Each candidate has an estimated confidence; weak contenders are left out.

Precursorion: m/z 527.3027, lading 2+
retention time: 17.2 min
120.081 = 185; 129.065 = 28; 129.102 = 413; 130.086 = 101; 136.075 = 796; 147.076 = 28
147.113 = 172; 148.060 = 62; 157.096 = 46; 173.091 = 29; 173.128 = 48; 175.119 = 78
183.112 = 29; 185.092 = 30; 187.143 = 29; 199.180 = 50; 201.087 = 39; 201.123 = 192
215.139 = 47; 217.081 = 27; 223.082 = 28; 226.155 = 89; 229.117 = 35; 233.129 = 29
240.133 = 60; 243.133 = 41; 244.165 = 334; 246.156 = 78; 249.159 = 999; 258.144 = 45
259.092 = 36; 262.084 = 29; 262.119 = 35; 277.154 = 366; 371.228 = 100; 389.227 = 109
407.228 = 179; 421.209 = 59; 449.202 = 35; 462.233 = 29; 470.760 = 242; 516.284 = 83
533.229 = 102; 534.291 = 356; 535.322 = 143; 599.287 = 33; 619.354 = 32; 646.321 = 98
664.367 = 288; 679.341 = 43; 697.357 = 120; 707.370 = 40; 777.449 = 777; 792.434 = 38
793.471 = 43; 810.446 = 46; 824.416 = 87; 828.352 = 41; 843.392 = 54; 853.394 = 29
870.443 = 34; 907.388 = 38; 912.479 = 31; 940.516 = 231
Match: LYLEKYPK
Est. probability: 99%
Mods: none; Elemental formula: C52H80N10O13; Precursor error: +0.2 ppm; Share of listed intensity explained: 74%; Cleavages seen: 7 of 7; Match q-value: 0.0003; Observed mass: 1052.591 Da; Order not fixed by the main ion series: none
Interpreted peaks: 129.102 [y1-H2O], 130.086 [y1-NH3], 136.075 [Imm-Y], 147.113 [y1], 215.139 [internal-LE-CO], 226.155 [y2-H2O], 240.133 [internal-EK-H2O], 243.133 [internal-LE], 244.165 [y2], 249.159 [a2], 258.144 [internal-EK], 277.154 [b2], 371.228 [internal-LEK], 389.227 [y6++], 407.228 [y3], 421.209 [internal-EKY], 470.760 [y7++], 534.291 [internal-YLEK], 535.322 [y4], 664.367 [y5], 777.449 [y6], 792.434 [b6-H2O], 810.446 [b6], 940.516 [y7]

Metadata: Species sampled: Stylophora pistillata. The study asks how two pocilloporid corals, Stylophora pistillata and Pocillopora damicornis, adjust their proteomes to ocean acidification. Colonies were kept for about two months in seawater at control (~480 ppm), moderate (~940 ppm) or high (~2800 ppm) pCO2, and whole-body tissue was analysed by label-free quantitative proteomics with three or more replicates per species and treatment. Protease: trypsin. Fragmentation method: HCD.